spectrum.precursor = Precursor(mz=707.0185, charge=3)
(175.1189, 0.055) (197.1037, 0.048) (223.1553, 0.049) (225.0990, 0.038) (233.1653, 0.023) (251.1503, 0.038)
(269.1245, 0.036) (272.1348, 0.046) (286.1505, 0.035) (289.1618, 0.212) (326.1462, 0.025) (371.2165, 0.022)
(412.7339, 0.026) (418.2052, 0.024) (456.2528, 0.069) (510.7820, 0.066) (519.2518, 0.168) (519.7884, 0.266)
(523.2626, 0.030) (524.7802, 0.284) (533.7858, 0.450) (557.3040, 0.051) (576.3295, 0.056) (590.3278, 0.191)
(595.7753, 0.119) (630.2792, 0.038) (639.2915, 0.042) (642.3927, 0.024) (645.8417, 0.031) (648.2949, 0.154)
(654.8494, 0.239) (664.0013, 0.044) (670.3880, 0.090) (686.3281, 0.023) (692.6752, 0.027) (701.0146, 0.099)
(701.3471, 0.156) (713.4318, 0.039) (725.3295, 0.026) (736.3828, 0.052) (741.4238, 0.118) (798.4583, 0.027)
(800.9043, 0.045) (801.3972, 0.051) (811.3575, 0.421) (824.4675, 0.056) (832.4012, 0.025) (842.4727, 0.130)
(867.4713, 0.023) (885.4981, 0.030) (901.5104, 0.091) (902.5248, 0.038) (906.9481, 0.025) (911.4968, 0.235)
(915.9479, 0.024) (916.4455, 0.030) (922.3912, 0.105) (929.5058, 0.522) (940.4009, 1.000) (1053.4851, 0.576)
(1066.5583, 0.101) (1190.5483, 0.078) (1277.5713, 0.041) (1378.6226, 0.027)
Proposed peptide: ERGITIATSHIEYETENR
Estimated probability: 95%
Other possibilities: nothing close
Theoretical neutral mass: 2118.0342 Da; Mass error: -0.2 ppm; Intensity explained: 91%; Backbone bonds with an ion: 16 of 17; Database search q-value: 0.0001; Organism: Helicobacter pylori; Precursor neutral mass: 2118.034 Da; Order not fixed by the main ion series: G3-I4
Peaks accounted for: 175.12 [y1] | 289.16 [y2] | 418.21 [y3] | 519.25 [y4] | 648.29 [y5] | 811.36 [y6] | 940.40 [y7] | 1053.49 [y8] | 1190.55 [y9] | 595.78 [y9++] | 1277.57 [y10] | 639.29 [y10++] | 1378.62 [y11] | 725.33 [y12++] | 832.40 [y14++] | 664.00 [y17+++] | 286.15 [b2] | 456.25 [b4] | 557.30 [b5] | 670.39 [b6] | 741.42 [b7] | 371.22 [b7++] | 842.47 [b8] | 929.51 [b9] | 1066.56 [b10] | 533.79 [b10++] | 590.33 [b11++] | 654.85 [b12++] | 736.38 [b13++] | 800.90 [b14++] | 915.95 [b16++] | 272.13 [y2-NH3] | 630.28 [y5-H2O] | 922.39 [y7-H2O] | 269.12 [b2-NH3] | 326.15 [b3-NH3] | 824.47 [b8-H2O] | 412.73 [b8-H2O++] | 911.50 [b9-H2O] | 524.78 [b10-H2O++] | 645.84 [b12-H2O++] | 906.95 [b16-H2O++] | 642.39 [a6] | 713.43 [a7] | 901.51 [a9] | 701.01 [prec-H2O+++] | 701.35 [prec-NH3+++] | 197.10 [internal SH-CO] | 223.16 [internal HI-CO] | 225.10 [internal SH] | 251.15 [internal HI] | 916.45 [b16++ 13C]

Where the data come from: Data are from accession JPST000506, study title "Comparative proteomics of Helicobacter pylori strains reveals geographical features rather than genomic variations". The sample: organism: Helicobacter pylori. Proteolysis was carried out with trypsin.